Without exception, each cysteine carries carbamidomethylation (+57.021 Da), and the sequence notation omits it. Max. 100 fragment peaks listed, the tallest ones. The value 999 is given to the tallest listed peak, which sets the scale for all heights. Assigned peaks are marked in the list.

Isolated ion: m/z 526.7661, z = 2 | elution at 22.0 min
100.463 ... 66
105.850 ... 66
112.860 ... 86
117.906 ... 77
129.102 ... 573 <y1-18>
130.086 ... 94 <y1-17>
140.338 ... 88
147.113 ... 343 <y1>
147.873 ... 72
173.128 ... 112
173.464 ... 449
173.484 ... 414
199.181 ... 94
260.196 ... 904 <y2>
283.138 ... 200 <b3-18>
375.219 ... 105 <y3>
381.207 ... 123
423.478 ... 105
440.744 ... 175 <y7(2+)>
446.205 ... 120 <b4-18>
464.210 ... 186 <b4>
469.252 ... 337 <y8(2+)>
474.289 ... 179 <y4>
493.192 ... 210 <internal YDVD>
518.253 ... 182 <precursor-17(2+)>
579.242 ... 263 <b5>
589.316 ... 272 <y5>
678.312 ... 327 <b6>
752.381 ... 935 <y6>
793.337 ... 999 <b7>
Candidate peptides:
#1 DGKYDVDIK	99%
Elemental formula: C46H73N11O17
Monoisotopic mass: 1051.5186 Da
Error: -0.9 ppm
Intensity explained: 79%
Bond coverage: 8 of 8
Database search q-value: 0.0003
Measured neutral mass: 1051.518 Da
Order not fixed by the main ion series: none

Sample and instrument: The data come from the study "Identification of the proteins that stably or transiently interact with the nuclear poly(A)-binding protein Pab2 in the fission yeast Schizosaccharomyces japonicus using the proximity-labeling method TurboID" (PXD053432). The sample analysed here came from Schizosaccharomyces japonicus. Sample conditions: material: vegetative cells; genotype: Pab2-TurboID fusion; treatment: bait: Pab2-TurboID proximity labeling; extract: streptavidin enrichment of biotinylated proteins. Peptides were produced with trypsin as the protease. Setup: Orbitrap Fusion, HCD.